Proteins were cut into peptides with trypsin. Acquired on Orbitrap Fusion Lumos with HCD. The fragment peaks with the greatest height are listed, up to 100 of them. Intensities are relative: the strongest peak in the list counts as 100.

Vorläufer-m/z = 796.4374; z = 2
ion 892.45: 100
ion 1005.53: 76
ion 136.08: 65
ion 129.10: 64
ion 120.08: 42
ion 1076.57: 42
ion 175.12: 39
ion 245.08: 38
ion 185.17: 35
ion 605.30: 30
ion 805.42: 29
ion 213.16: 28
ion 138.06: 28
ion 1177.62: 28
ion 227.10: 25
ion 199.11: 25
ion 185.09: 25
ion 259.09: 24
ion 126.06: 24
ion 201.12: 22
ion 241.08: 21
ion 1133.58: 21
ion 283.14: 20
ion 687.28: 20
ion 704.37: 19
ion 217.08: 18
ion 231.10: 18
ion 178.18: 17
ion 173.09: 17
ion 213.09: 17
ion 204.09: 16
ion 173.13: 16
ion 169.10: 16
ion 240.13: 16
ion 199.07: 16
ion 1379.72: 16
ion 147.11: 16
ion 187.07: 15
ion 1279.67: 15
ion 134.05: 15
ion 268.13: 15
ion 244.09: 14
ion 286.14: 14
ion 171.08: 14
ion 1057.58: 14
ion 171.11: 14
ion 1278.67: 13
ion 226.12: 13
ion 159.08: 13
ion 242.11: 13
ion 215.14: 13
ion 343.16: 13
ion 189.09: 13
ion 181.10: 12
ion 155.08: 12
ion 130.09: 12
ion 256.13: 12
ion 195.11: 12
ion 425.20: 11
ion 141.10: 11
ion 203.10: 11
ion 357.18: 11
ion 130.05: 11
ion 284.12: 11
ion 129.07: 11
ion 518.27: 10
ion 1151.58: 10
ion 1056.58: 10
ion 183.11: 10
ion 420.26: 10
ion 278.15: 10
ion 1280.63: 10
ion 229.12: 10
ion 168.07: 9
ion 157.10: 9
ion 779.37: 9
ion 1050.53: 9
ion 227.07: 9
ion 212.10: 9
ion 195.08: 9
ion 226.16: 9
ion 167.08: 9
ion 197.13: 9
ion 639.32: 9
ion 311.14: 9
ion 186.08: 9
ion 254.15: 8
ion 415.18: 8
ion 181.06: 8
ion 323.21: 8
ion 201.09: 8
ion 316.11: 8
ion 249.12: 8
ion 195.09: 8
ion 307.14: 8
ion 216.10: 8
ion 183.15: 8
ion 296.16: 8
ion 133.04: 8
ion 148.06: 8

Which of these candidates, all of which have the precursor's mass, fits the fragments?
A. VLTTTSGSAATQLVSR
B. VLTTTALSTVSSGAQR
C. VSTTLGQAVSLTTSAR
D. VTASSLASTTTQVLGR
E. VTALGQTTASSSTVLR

Candidate B. How many b and y ions match? 6 for A, 12 for B, 2 for C, 2 for D and 2 for E.

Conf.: secure, 99%
Peaks accounted for: 175.12 [y1], 185.17 [a2], 213.16 [b2], 216.10 [int(SGA)], 518.27 [y5], 605.30 [y6], 704.37 [y7], 805.42 [y8], 892.45 [y9], 1005.53 [y10], 1076.57 [y11], 1177.62 [y12], 1278.67 [y13], 1279.67 [y13 13C], 1379.72 [y14]